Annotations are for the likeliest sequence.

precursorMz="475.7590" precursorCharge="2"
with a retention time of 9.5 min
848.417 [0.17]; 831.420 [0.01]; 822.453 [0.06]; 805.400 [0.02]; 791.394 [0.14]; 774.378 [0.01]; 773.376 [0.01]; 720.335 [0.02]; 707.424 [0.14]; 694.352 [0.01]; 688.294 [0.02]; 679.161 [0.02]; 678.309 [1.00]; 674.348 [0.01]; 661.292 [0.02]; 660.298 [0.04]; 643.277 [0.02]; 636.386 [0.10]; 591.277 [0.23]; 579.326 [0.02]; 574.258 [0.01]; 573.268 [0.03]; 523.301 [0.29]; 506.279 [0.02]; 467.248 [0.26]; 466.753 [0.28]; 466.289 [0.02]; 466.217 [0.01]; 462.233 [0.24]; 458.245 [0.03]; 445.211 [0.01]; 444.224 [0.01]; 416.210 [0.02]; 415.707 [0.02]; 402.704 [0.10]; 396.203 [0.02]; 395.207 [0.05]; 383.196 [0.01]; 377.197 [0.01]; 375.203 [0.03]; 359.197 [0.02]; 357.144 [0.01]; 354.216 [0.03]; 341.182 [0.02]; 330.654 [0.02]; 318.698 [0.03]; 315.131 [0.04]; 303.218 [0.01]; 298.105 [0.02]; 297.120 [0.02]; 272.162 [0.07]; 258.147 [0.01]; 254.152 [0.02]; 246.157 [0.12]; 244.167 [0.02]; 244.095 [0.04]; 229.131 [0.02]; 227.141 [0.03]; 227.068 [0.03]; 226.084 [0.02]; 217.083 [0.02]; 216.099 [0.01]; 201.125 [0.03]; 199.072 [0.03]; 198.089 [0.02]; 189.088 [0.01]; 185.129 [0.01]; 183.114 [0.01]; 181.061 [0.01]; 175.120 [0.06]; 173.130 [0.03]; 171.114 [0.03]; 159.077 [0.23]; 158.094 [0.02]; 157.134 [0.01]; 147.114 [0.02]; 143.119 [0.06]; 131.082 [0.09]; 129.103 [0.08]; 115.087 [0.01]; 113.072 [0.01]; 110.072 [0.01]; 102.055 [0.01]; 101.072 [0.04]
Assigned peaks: 101.07 = a1 | 129.10 = y1-18 | 147.11 = y1 | 216.10 = a2 | 226.08 = b2-18 | 227.07 = b2-17 | 244.10 = b2 | 297.12 = b3-18 | 298.11 = b3-17 | 303.22 = y2 | 315.13 = b3 | 318.70 = y5^2 | 354.22 = y6^2 | 377.20 = int. GYR | 402.70 = b7^2 | 466.75 = parent-18^2 | 467.25 = parent-17^2 | 506.28 = y4-17 | 523.30 = y4 | 636.39 = y5 | 707.42 = y6 | 822.45 = y7
Rank 1: QDALGYRK
Est. probability: 0.99
Modified residues: none; Theoretical neutral mass: 949.4981 Da; Precursor mass error: +5.6 ppm; Backbone bonds with an ion: 6 of 7; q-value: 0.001; Observed mass: 949.503 Da; Specificity: one end was not made by the enzyme; Order not shown by the fragments: G5-Y6

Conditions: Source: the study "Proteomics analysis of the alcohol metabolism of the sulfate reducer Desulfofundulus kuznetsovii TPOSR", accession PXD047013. The specimen is from Desulfofundulus sp. TPOSR. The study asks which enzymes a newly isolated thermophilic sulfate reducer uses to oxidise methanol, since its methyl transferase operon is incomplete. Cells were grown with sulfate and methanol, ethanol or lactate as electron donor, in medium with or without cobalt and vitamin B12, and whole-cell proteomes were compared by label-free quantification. Conditions of this sample: strain: TPOSR (DSM 110707); genome: GCF_011393055.1; material: cells; treatment: methanol (20 mM) as electron donor; time: mid-exponential phase. The peptides come from proteins digested with trypsin. The peptide ions were fragmented by HCD; the mass spectrometer was Orbitrap Exploris 480.